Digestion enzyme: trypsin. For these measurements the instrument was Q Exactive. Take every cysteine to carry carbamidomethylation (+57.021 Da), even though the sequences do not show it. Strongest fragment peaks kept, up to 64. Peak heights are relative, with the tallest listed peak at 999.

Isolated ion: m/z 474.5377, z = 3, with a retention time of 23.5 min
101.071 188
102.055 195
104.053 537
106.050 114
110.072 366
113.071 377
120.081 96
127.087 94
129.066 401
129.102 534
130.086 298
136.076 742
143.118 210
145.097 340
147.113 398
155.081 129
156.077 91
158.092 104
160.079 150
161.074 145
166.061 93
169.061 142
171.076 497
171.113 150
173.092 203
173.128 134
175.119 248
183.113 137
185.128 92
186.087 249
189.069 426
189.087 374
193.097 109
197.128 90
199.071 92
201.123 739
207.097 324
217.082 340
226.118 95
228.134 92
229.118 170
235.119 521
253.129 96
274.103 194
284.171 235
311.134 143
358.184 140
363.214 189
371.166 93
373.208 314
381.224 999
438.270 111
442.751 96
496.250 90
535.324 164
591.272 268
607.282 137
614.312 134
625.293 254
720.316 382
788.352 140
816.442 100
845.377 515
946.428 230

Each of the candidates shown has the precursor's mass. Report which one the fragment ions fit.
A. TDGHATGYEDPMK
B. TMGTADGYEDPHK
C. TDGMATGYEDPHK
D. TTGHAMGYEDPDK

Answer: C

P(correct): 0.99
Labelled peaks:
m/z 102.055: immonium E
m/z 104.053: immonium M
m/z 110.072: immonium H
m/z 129.102: y1-H2O
m/z 130.086: y1-NH3
m/z 136.076: immonium Y
m/z 147.113: y1
m/z 189.087: a2
m/z 199.071: b2-H2O
m/z 217.082: b2
m/z 274.103: b3
m/z 284.171: y2
m/z 363.214: y3-H2O
m/z 381.224: y3
m/z 496.250: y4
m/z 607.282: y5-H2O
m/z 625.293: y5
m/z 788.352: y6
m/z 845.377: y7
m/z 946.428: y8